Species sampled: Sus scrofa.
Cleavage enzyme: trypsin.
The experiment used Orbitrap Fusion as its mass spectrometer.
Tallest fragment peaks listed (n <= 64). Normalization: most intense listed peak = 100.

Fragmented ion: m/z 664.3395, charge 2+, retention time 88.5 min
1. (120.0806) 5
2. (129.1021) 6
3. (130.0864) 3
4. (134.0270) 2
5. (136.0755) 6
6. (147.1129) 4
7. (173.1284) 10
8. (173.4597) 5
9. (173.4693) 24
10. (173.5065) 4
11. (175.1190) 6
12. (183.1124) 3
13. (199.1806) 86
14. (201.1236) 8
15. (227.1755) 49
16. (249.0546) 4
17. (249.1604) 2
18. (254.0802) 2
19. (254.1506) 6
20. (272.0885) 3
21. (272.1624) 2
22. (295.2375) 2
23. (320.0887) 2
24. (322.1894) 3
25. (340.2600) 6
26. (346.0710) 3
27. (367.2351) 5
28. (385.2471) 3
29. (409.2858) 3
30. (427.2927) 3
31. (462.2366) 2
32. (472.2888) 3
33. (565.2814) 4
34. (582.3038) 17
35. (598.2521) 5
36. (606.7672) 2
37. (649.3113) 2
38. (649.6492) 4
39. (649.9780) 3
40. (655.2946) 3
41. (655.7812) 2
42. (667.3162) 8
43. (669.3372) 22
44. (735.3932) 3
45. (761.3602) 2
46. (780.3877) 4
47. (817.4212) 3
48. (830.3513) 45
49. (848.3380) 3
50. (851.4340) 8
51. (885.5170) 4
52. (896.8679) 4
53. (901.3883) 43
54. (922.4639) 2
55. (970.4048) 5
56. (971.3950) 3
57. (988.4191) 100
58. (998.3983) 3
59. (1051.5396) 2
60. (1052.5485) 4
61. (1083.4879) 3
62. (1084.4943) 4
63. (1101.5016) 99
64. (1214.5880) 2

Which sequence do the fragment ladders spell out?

With a charge of 2+, the precursor at m/z 664.3395 amounts to 1326.664 Da as a neutral molecule.

In the y series, reading runs from the C-terminus and begins at water plus a proton (19.018):
y1 175.1190: +156.1012 = R
y2 322.1894: +147.0704 = F
y4 582.3038: +260.1144 = perhaps L/I + M(+15.99), or P + Y (order unknown)
y5 669.3372: +87.0334 = S
y6 830.3513: +161.0141 = C(+58.01)
y7 901.3883: +71.0370 = A
y8 988.4191: +87.0308 = S
y9 1101.5016: +113.0825 = L/I
y10 1214.5880: +113.0864 = L/I
How far from the last y ion to MH+? 113.08 = L/I

With a proton (1.007) as the starting point, the b ladder from the N-terminus reads:
b2 227.1755: +226.1682 = a gap consistent with L/I + L/I
b3 340.2600: +113.0845 = L/I
b4 427.2927: +87.0327 = S

Result: LLLSAC(+58.01)S<260.1144>FR, incomplete where a mass is shown. L = Leu or Ile.

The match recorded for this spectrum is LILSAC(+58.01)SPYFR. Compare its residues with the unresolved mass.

PY weighs 260.116, for the gap of 260.1144.
Its calculated mass is 1326.664 Da, and the precursor gives 1326.664.

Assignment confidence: secure
Identified fragments: 120.0806 -> immonium F | 136.0755 -> immonium Y | 173.1284 -> internal LS-CO | 175.1190 -> y1 | 183.1124 -> internal LS-H2O | 199.1806 -> a2 | 201.1236 -> internal LS | 227.1755 -> b2 | 249.0546 -> internal C(+58.01)S | 254.1506 -> internal LSA-H2O | 272.1624 -> internal LSA | 320.0887 -> internal SAC(+58.01) | 322.1894 -> y2 | 340.2600 -> b3 | 385.2471 -> internal ILSA | 409.2858 -> b4-H2O | 427.2927 -> b4 | 565.2814 -> y4-NH3 | 582.3038 -> y4 | 669.3372 -> y5 | 830.3513 -> y6 | 901.3883 -> y7 | 970.4048 -> y8-H2O | 971.3950 -> y8-NH3 | 988.4191 -> y8 | 1083.4879 -> y9-H2O | 1084.4943 -> y9-H2O 13C | 1101.5016 -> y9 | 1214.5880 -> y10